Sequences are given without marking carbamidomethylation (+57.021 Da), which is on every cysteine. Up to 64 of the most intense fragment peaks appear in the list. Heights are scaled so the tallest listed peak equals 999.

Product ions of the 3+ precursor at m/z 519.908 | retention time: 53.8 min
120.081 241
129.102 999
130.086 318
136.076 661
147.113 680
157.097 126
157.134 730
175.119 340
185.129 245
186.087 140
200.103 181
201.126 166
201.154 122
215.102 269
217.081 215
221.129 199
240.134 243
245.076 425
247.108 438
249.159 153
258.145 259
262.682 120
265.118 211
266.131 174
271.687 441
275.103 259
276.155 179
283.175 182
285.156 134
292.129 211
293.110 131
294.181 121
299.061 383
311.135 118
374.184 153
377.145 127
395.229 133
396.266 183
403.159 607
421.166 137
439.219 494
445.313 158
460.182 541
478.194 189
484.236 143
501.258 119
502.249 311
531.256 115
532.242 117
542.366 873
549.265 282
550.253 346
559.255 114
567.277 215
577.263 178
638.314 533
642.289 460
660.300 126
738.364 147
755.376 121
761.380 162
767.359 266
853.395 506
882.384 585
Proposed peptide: EYQGVVDEAQYEK 0.99
PTMs: none | Elemental formula: C68H100N16O26 | Cleavages seen: 11 of 12 | Precursor neutral mass: 1556.702 Da
Explained peaks: 129.10 [y(1)-H2O]; 130.09 [y(1)-NH3]; 136.08 [immonium Y]; 147.11 [y(1)]; 157.10 [int GV]; 186.09 [int QG]; 200.10 [int AQ]; 215.10 [int VD]; 217.08 [int DE-CO]; 245.08 [int DE]; 258.15 [y(2)-H2O]; 265.12 [a(2)]; 275.10 [b(2)-H2O]; 276.16 [y(2)]; 285.16 [int QGV]; 292.13 [int YQ]; 293.11 [b(2)]; 403.16 [b(3)-H2O]; 421.17 [b(3)]; 439.22 [y(3)]; 460.18 [b(4)-H2O]; 478.19 [b(4)]; 549.27 [y(4)-H2O]; 550.25 [y(4)-NH3]; 559.26 [b(5)-H2O]; 567.28 [y(4)]; 577.26 [b(5)]; 638.31 [y(5)]; 767.36 [y(6)]; 882.38 [y(7)]

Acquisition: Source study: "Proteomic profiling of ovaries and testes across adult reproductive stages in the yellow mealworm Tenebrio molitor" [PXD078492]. Species of origin: Tenebrio molitor. Protease for the digest: trypsin. For these measurements the instrument was Q Exactive HF and fragmentation was done by HCD.